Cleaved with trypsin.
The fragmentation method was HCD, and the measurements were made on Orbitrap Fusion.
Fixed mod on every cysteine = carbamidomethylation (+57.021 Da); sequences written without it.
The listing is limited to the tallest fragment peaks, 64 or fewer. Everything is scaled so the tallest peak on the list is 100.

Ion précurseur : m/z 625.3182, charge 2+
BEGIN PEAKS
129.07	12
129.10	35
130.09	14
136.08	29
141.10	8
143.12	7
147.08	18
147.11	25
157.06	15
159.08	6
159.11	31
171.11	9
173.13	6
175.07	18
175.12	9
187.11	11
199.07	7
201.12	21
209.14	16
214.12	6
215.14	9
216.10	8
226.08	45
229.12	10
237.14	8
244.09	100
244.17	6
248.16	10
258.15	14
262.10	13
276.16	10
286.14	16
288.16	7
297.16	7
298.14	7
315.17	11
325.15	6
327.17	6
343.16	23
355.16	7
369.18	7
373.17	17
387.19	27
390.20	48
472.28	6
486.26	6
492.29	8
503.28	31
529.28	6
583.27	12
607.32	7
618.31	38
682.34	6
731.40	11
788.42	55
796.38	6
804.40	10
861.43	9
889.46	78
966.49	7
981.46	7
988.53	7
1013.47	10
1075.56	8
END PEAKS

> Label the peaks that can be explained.
129.10 -> y1-H2O+, 130.09 -> y1-NH3+, 143.12 -> GI-CO internal, 147.08 -> a2+, 147.11 -> y1+, 157.06 -> b2-H2O+, 159.08 -> TG internal, 159.11 -> SV-CO internal, 171.11 -> GI internal, 173.13 -> VT-CO internal, 175.07 -> b2+, 187.11 -> SV internal, 201.12 -> VT internal, 229.12 -> ID internal, 244.09 -> b3-H2O+, 258.15 -> y2-H2O+, 262.10 -> b3+, 276.16 -> y2+, 286.14 -> GID internal, 288.16 -> SVT internal, 343.16 -> b4-H2O+, 373.17 -> y3-NH3+, 387.19 -> TGID internal, 390.20 -> y3+, 486.26 -> y4-NH3+, 503.28 -> y4+, 529.28 -> y10-H2O++, 618.31 -> y5+, 731.40 -> y6+, 788.42 -> y7+, 889.46 -> y8+, 988.53 -> y9+, 1075.56 -> y10+

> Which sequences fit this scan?
  SSSVTGIDINEK [confident]